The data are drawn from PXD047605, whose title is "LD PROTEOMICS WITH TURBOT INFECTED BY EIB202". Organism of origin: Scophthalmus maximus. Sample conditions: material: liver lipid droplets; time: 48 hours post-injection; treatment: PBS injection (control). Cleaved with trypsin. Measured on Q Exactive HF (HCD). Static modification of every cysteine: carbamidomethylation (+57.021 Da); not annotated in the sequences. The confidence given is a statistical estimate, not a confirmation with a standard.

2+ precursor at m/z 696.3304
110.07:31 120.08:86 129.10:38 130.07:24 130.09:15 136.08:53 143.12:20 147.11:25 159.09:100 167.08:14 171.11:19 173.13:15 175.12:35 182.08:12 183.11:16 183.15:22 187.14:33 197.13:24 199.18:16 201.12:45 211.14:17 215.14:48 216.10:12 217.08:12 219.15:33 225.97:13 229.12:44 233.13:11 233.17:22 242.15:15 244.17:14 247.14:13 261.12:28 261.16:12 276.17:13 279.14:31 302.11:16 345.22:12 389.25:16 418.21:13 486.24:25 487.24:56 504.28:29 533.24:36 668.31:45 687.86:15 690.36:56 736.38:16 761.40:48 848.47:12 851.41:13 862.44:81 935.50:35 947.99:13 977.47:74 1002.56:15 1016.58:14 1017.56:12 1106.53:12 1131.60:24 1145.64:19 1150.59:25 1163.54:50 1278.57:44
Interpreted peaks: 159.09 is Imm-W, 862.44 is y7, 977.47 is y8, 690.36 is y5, 1163.54 is y9, 761.40 is y6, 201.12 is a2, 229.12 is b2, 1278.57 is y10, 175.12 is y1, 504.28 is y4, 486.24 is internal AWDL, 389.25 is y3, 276.17 is y2
ID: IDWDTAWDLTR (secure, 99%)
Elemental formula: C63H90N16O20
Error: -3.9 ppm
Intensity explained: 37%